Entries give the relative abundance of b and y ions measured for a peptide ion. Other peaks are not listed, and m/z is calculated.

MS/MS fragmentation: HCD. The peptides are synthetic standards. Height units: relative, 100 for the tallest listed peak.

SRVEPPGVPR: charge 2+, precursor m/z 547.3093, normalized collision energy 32
175.119	14	y1
244.140	12	b2
263.161	1	y5++
272.172	12	y2
285.156	1	b5++
311.687	14	y6++
343.209	3	b3
362.193	2	b7++
371.240	1	y3
411.727	1	b8++
428.262	3	y4
472.251	58	b4
503.793	3	y9++
525.314	9	y5
569.304	2	b5
622.367	100	y6
723.378	11	b7
751.410	11	y7
822.447	30	b8
850.478	21	y8
919.500	5	b9

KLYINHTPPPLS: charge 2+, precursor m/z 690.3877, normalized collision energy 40
106.050	2	y1
110.071	28	Imm-H
219.134	6	y2
242.186	5	b2
316.187	37	y3
385.221	13	b6++
405.250	15	b3
413.239	100	y4
435.745	3	b7++
484.272	7	b8++
510.292	46	y5
518.334	3	b4
532.798	9	b9++
632.377	3	b5
769.436	6	b6
870.483	8	b7
967.536	2	b8

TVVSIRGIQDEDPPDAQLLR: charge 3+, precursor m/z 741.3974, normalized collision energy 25
175.119	2	y1
201.123	31	b2
288.203	2	y2
300.192	6	b3
387.224	2	b4
401.287	1	y3
406.735	5	y7++
455.261	100	y8++
477.790	1	b9++
512.775	4	y9++
529.346	1	y4
535.304	2	b10++
599.825	1	b11++
600.383	5	y5
656.409	4	b6
657.338	5	b12++
698.839	1	y12++
705.865	2	b13++
713.430	1	b7
715.410	3	y6
783.892	1	y14++
811.905	1	b15++
812.462	24	y7
826.515	6	b8
861.942	2	y15++
909.515	45	y8
918.484	3	y16++
954.573	4	b9
962.000	17	y17++
1011.534	45	y18++
1024.537	7	b19++
1024.542	7	y9
1069.600	2	b10
1153.585	1	y10
1198.643	4	b11
1268.612	2	y11
1313.670	29	b12
1396.670	1	y12

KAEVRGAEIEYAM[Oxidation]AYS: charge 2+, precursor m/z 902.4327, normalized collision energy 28
200.139	2	b2
269.113	13	y2
329.182	4	b3
428.250	2	b4
487.186	8	y4
542.293	11	b10++
558.223	4	y5
584.352	4	b5
623.825	22	b11++
659.344	60	b12++
712.410	4	b7
732.861	85	b13++
768.380	100	b14++
841.453	16	b8
849.911	53	b15++
954.537	16	b9
1083.579	23	b10
1246.643	14	b11
1317.680	17	b12
1464.715	2	b13

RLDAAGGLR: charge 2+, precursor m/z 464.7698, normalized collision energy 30
175.119	25	y1
270.192	2	b2
292.661	3	b6++
385.219	31	b3
402.246	1	y4
456.257	100	b4
473.283	4	y5
527.294	5	b5
544.320	37	y6
584.315	5	b6
641.337	25	b7
659.347	15	y7
754.421	16	b8
772.431	17	y8

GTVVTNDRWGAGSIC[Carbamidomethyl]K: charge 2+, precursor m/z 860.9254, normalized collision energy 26
147.113	8	y1
258.145	13	b3
307.143	100	y2
357.213	15	b4
420.228	21	y3
458.261	6	b5
507.260	7	y4
564.281	18	y5
635.318	14	y6
651.315	5	b13++
682.822	24	y12++
687.331	14	b7
692.340	23	y7
732.357	46	y13++
781.891	21	y14++
832.415	8	y15++
843.432	32	b8
878.419	12	y8
1029.511	7	b9
1034.520	31	y9
1086.533	7	b10
1149.547	7	y10
1157.570	20	b11
1214.591	7	b12
1263.590	16	y11
1301.623	14	b13
1364.638	31	y12
1414.707	50	b14

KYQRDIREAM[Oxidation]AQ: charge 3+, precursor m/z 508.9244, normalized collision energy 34
147.076	100	y1
218.114	32	y2
288.666	1	b4++
292.166	1	b2
346.180	5	b5++
365.149	1	y3
402.722	1	b6++
417.711	1	y7++
420.224	1	b3
480.772	4	b7++
545.294	6	b8++
576.325	1	b4
580.812	20	b9++
617.304	11	y10++
654.330	59	b10++
689.848	41	b11++
691.352	19	b5
698.836	26	y11++
721.330	1	y6
834.414	1	y7

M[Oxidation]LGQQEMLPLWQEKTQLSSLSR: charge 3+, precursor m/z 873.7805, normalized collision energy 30
175.119	14	y1
261.127	58	b2
318.148	22	b3
375.235	4	y3
446.207	15	b4
462.267	9	y4
510.296	8	y9++
549.299	23	y5
662.383	12	y6
731.886	18	y12++
788.428	10	y13++
790.442	14	y7
834.348	6	b7
836.954	100	y14++
864.926	9	b14++
891.489	33	y8
893.497	24	y15++
947.432	8	b8
959.017	14	y16++
1019.584	15	y9
1023.538	19	y17++
1087.567	10	y18++
1148.627	22	y10
1180.107	11	y20++
1276.686	20	y11
1462.765	12	y12
1672.902	23	y14

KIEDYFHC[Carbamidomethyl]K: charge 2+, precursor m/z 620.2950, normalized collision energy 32
147.113	9	y1
242.186	14	b2
307.143	69	y2
371.229	8	b3
435.184	1	y6++
444.202	47	y3
467.227	9	b7++
486.256	14	b4
499.705	3	y7++
547.242	8	b8++
556.247	16	y8++
591.271	21	y4
649.319	4	b5
754.334	35	y5
796.388	11	b6
869.361	30	y6
933.446	24	b7
998.404	100	y7
1093.477	9	b8
1111.488	58	y8